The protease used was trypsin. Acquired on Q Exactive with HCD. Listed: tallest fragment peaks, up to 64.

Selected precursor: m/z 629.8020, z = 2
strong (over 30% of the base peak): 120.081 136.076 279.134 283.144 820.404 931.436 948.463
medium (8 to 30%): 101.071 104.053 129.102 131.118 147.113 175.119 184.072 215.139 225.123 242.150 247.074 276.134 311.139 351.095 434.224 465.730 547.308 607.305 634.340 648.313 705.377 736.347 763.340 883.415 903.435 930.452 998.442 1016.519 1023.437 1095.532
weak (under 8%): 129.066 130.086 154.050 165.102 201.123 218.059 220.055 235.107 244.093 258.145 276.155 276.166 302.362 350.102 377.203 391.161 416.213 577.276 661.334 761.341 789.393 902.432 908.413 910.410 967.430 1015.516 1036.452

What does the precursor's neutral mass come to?
That works out to 1257.589 Da: (m/z − 1.00728) × 2.

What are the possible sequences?
YFQDASLGTEK (99%)

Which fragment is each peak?
Q immonium = 101.071, F immonium = 120.081, y1-H2O+ = 129.102, y1-NH3+ = 130.086, Y immonium = 136.076, y1+ = 147.113, internal SL = 201.123, internal QD = 244.093, y2-H2O+ = 258.145, internal FQ = 276.134, y2+ = 276.155, a2+ = 283.144, b2+ = 311.139, y3+ = 377.203, internal FQD = 391.161, y4-H2O+ = 416.213, y4+ = 434.224, y9-H2O++ = 465.730, y5+ = 547.308, y6+ = 634.340, y7+ = 705.377, y8+ = 820.404, y9-H2O+ = 930.452, y9-NH3+ = 931.436, y9+ = 948.463, y10+ = 1095.532

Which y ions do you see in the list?
y1, y2, y3, y4, y5, y6, y7, y8, y9 and y10.

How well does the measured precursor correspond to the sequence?
Error +1.4 ppm vs. calculated m/z 629.8011.

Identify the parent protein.
Inosine-5'-monophosphate dehydrogenase (guaB, A0A2S6EYA9), residues 403 to 413.

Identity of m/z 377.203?
mz=377.203; ion=y3+; description=the last 3 residues (TEK), charge 1+